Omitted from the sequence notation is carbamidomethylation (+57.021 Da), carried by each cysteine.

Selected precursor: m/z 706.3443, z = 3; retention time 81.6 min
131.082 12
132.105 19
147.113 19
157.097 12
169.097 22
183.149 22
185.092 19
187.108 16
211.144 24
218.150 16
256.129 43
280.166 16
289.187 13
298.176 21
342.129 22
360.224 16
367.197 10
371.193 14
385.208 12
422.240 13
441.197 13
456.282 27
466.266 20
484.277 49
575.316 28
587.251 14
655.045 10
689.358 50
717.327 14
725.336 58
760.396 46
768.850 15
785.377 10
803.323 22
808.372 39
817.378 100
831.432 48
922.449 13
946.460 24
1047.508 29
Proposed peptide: VSSPLPSPSAM(ox)TDAANSQAAAK
Probability correct: 0.99
PTMs: oxidation on M11 | Calculated mass: 2116.0106 Da | Explained intensity: 86% | Bond coverage: 16 of 21 | Protein: Transcriptional repressor p66-beta (GATAD2B, Q8WXI9) | Residues: 332-353 | Species: Homo sapiens | Neutral mass: 2116.011 Da | Stretches of unproven order: V1-S2, P8-M11, S17-Q18
Peak annotations:
y1 147.11
int. SP-CO 157.10
b2-H2O 169.10
int. PL-CO 183.15
int. SP 185.09
b2 187.11
int. PL 211.14
y2 218.15
b3-H2O 256.13
int. SPL-H2O 280.17
y3 289.19
int. SPL 298.18
y4 360.22
b4 371.19
int. SSPL 385.21
a5 456.28
b5-H2O 466.27
b5 484.28
y6 575.32
int. PSPSAM(ox) 587.25
y7 689.36
y15++ 725.34
y8 760.40
y16++ 768.85
y17-CH4SO++ 785.38
y17-H2O++ 808.37
y17++ 817.38
y9 831.43
y19++ 922.45
y10 946.46
y11 1047.51

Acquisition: Species sampled: Homo sapiens. Recorded for this sample: material: cells; strain: 143B.TK- and its rho0 derivative (mixed); method: SILAC labelling, Q Exactive; silac mix: rho0 cells versus parental 143B.TK- cells. The digestion used trypsin. These are HCD spectra.